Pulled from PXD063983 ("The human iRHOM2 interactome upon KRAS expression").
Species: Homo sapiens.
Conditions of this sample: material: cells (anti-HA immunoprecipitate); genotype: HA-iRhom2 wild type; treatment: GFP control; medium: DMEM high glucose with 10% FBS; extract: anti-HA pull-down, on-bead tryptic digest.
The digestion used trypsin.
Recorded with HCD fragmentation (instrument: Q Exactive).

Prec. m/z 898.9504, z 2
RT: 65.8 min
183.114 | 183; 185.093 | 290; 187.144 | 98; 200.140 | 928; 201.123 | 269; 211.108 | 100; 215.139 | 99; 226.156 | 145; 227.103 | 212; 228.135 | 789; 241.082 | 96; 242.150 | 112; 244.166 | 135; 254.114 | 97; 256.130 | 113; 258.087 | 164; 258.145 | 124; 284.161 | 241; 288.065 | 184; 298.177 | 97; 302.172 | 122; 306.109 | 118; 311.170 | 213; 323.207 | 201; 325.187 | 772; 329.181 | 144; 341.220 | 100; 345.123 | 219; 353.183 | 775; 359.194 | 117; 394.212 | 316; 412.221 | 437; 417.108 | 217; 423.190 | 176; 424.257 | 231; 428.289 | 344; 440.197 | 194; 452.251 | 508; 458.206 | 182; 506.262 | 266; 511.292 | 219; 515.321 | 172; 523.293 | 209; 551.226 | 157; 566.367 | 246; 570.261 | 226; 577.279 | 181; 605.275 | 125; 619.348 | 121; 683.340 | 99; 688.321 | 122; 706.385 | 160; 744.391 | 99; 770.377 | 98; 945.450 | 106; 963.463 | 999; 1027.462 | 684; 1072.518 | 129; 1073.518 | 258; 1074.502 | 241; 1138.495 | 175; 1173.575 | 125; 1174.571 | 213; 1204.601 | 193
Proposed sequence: NITTVLQPC(cam)SLFM(ox)EK (high)
Modifications: carbamidomethylation on C9 and oxidation on M13
Chemical formula: C78H129N19O25S2
Error: +0.8 ppm
Intensity explained: 46%
Backbone bonds with an ion: 7 of 14
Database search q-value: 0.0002
Taxon: Homo sapiens
Measured neutral mass: 1795.886 Da
Annotated peaks: 963.463 = y8-CH4SO, 200.140 = a2, 228.135 = b2, 1027.462 = y8, 412.221 = b4-H2O, 506.262 = y4-CH4SO, 284.161 = int TTV-H2O, 570.261 = y4, 345.123 = int PC(cam)S, 511.292 = b5-H2O, 311.170 = b3-H2O, 1204.601 = y10-CH4SO, 458.206 = int PC(cam)SL, 423.190 = y3, 1138.495 = y9-NH3, 329.181 = b3, 605.275 = int PC(cam)SLF, 258.145 = y2-H2O, 302.172 = int TTV, 619.348 = y5-CH4SO, 359.194 = y3-CH4SO, 211.108 = b2-NH3, 341.220 = int VLQ, 683.340 = y5, 770.377 = y6